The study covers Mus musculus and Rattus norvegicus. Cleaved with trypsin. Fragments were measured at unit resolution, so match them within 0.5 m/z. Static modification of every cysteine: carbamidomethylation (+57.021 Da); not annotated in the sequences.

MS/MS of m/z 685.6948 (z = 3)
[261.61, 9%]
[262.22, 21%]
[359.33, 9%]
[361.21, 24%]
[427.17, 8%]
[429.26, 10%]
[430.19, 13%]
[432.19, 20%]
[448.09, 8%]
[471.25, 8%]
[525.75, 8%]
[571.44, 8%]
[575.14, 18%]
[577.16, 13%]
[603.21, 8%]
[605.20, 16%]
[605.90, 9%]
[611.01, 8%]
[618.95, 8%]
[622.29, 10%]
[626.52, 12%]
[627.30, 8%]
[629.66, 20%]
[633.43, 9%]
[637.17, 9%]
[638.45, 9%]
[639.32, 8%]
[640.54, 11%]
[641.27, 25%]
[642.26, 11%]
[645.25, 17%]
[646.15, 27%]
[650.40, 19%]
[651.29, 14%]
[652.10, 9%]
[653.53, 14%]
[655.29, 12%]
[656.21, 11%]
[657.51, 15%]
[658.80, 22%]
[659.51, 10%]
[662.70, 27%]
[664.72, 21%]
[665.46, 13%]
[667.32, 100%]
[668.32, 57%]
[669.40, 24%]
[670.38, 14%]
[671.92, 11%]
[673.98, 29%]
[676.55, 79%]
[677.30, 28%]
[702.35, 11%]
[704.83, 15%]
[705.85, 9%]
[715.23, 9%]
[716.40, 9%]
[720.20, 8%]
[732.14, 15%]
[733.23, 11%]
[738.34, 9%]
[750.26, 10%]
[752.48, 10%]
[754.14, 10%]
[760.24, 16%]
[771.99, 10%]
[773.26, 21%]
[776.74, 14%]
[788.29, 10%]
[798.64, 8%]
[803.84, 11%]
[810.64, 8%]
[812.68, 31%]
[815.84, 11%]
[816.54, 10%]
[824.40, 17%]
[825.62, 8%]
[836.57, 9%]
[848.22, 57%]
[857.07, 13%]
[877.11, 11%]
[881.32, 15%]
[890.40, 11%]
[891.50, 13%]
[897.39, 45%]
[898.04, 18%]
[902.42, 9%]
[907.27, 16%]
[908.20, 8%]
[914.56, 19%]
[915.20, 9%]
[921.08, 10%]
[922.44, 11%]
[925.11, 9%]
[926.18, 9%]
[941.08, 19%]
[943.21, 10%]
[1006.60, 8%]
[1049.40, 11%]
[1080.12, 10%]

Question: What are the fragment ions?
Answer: 262.22 [y(2) +SR], 361.21 [y(3) +V], 432.19 [y(4) +A], 645.25 [y(6) +NV], 902.42 [y(9) +GLS], 1049.40 [y(10) +M[Oxidation]], 667.32 [y(13)^2+ +AIV], 914.56 [y(17)^2+], 429.26 [b(4)], 1006.60 [b(9)], 605.90 [b(11)^2+ +M[Oxidation]G], 812.68 [b(15)^2+], 848.22 [b(16)^2+ +A], 897.39 [b(17)^2+ +V], 941.08 [b(18)^2+ +S]

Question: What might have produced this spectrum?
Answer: NLNSFFAIVM[Oxidation]GLSNVAVSR, very strong, 99%